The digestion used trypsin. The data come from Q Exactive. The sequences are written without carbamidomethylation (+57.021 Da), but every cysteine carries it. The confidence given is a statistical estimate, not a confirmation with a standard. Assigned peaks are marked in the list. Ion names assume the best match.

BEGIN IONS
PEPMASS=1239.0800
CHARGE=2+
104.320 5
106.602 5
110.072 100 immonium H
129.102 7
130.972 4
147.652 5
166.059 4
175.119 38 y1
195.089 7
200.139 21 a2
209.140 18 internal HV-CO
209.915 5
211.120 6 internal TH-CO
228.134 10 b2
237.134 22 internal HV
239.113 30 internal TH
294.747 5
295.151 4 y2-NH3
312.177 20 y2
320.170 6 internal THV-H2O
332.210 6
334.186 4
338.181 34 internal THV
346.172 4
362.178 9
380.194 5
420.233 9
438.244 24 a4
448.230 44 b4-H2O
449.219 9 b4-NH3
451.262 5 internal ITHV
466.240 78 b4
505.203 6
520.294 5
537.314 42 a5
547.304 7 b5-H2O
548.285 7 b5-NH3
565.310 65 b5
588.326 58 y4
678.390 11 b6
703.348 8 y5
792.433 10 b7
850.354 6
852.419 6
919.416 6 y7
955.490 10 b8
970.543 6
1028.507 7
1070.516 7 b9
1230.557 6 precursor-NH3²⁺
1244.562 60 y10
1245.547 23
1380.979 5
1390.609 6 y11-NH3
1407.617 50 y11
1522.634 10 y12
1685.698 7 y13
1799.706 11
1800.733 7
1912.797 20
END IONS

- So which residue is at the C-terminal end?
  Arginine (R).

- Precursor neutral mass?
  2476.145 Da, calculated as (m/z − 1.00728) × 2.

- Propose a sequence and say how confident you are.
  NITHVLNYDYPNNSEDYIHR (prob. 99%)

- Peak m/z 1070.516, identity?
  Assignment for m/z 1070.516: b9, i.e. the first 9 residues (NITHVLNYD), charge 1+.

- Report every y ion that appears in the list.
  y1, y2, y4, y5, y7, y10, y11, y12 and y13.